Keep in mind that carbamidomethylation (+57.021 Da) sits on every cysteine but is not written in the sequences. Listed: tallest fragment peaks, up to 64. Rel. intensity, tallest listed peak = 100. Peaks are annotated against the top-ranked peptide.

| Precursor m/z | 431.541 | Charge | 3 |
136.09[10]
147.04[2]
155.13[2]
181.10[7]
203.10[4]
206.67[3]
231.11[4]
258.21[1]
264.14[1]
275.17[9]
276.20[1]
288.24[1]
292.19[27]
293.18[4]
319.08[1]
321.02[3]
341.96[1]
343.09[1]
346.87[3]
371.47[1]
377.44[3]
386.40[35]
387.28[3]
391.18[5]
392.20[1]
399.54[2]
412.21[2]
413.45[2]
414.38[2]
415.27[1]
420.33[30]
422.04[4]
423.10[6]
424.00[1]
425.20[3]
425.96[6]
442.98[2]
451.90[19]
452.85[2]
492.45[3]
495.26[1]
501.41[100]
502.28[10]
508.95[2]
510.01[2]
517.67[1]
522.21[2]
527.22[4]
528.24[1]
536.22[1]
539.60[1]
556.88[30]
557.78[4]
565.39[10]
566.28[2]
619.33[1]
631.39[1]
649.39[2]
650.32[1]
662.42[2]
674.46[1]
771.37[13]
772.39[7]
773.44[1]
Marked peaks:
m/z 147.04: y1 +K
m/z 275.17: y2 +Q
m/z 412.21: y3 +H
m/z 206.67: y3++
m/z 527.22: y4 +D
m/z 771.37: y6 +PF
m/z 386.40: y6++
m/z 451.90: y7++ +M
m/z 501.41: y8++ +V
m/z 565.39: y9++ +Q
m/z 292.19: b2 +YQ
m/z 391.18: b3 +V
m/z 522.21: b4 +M
m/z 136.09: imm Y
m/z 392.20: b3 M+1
m/z 528.24: y4 M+1
m/z 772.39: y6 M+1
Interpretation: YQVMPFDHQK
Estimated confidence: 99%
Modifications: none; Chemical formula: C59H85N15O16S; Explained intensity: 60%; Bond coverage: 8 of 9; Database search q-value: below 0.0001; Observed mass: 1291.601 Da

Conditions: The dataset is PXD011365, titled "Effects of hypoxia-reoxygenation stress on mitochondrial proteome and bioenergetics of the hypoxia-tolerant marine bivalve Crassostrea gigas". This one is from Magallana gigas. The sample: material: gill mitochondria; extract: phosphoprotein-enriched mitochondrial proteins. Peptides were produced with trypsin as the protease. The fragment scans are low resolution (about ±0.5 m/z).